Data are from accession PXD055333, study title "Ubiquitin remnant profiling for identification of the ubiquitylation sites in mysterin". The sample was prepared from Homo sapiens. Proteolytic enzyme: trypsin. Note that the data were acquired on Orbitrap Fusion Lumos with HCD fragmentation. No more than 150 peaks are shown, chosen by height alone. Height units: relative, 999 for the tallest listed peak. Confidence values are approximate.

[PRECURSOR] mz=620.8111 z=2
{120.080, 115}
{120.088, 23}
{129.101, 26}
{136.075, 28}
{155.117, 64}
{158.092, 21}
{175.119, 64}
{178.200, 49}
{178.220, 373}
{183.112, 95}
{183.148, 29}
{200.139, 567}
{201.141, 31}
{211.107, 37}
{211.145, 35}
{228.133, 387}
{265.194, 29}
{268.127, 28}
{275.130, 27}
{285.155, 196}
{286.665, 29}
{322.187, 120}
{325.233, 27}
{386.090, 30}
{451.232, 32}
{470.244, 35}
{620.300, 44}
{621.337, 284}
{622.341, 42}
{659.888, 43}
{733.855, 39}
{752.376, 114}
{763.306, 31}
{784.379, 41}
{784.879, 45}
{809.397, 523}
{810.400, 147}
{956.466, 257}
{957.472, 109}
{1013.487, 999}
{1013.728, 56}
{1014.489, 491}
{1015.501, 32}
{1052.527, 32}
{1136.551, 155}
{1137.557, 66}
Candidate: NLGFGMGIEFR [very strong, 99%]
Mods: none
Elemental formula: C56H85N15O15S
Share of listed intensity explained: 71%
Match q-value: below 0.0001
Organism: Homo sapiens
Order taken from the database: N1-L2, M6-I8
Peaks accounted for: y1 at 175.119, y2 at 322.187, y3 at 451.232, y6 at 752.376, y7 at 809.397, y8 at 956.466, y9 at 1013.487, b2 at 228.133, b3 at 285.155, y1-NH3 at 158.092, b2-NH3 at 211.107, b3-NH3 at 268.127, a2 at 200.139, immonium F at 120.080, a2+i at 201.141, y7+i at 810.400, y8+i at 957.472, y9+i at 1014.489, y9+2i at 1015.501